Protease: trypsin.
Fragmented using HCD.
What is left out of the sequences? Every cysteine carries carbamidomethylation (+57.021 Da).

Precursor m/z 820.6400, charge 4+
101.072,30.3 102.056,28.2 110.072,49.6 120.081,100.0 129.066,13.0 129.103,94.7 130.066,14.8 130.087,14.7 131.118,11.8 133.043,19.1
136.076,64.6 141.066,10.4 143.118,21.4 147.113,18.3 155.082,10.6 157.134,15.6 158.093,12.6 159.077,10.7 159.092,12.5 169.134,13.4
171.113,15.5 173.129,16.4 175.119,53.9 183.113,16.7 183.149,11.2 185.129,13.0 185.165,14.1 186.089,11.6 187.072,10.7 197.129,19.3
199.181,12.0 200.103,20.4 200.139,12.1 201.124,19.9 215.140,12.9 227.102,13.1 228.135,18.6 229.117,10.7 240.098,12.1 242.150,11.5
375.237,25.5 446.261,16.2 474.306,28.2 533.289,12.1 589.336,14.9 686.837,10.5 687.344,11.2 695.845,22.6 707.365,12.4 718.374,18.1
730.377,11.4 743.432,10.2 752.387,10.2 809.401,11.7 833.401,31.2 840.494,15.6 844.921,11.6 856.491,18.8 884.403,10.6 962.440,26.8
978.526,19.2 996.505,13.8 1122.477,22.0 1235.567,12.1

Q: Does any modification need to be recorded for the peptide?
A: No, none to report.

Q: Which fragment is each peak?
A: {"175.119": "y1", "375.237": "y3", "474.306": "y4", "589.336": "y5", "718.374": "y6", "833.401": "y7", "962.440": "y8", "1122.477": "y9", "1235.567": "y10", "707.365": "b5", "695.845": "b12²⁺", "752.387": "b13²⁺", "809.401": "b14²⁺", "844.921": "b15²⁺", "158.093": "y1-NH3", "686.837": "b12-H2O²⁺", "101.072": "imm(Q)", "102.056": "imm(E)", "110.072": "imm(H)", "120.081": "imm(F)", "133.043": "imm(C(cam))", "687.344": "b12-H2O²⁺ 13C"}

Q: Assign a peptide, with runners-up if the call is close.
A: FFKHFPELADSAINAQLDLCEDEDVSIR
Probability: 90%

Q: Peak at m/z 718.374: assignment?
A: The peak at m/z 718.374 belongs to y6, i.e. the last 6 residues (EDVSIR), charge 1+.

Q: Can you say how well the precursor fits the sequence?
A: Referenced to the computed m/z of 820.6461, the error is -7.5 ppm.